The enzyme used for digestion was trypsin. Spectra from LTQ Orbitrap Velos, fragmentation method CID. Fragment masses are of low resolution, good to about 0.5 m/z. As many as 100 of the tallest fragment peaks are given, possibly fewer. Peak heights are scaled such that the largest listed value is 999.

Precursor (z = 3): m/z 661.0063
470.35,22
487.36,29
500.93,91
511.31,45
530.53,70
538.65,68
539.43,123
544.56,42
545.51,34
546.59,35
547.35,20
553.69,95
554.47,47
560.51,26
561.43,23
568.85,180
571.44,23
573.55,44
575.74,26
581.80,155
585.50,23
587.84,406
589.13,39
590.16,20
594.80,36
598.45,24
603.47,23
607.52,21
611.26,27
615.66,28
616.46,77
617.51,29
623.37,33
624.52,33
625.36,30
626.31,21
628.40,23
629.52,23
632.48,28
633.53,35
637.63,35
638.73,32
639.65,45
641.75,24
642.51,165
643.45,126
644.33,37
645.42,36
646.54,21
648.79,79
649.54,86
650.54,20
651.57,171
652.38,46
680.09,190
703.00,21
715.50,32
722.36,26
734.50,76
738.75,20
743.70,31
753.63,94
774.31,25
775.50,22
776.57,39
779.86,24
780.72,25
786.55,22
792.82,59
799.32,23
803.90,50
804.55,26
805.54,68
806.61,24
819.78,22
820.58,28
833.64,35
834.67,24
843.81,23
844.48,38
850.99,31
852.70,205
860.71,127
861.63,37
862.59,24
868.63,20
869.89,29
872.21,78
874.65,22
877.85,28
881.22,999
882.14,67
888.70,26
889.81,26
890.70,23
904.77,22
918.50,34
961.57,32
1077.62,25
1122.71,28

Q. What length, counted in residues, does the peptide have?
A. The peptide is 18 residues long.

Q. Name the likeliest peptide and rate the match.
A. GYGPTFGLSEKEVEQIAR 99%

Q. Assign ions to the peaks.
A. 568.85 y15^3+; 581.80 y16-H2O^3+; 587.84 y16^3+; 623.37 b6; 651.57 y11^2+; 680.09 y12^2+; 715.50 y6; 753.63 y13^2+; 844.48 y7; 852.70 y15^2+; 881.22 y16^2+

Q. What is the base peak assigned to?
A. For m/z 881.22, the assignment is y16^2+: the last 16 residues (GPTFGLSEKEVEQIAR), charge 2+.

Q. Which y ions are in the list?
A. y6, y7, y11, y12, y13, y15 and y16.

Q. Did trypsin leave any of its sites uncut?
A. Yes: after K11 (1 in all).

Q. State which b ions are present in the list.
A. b6.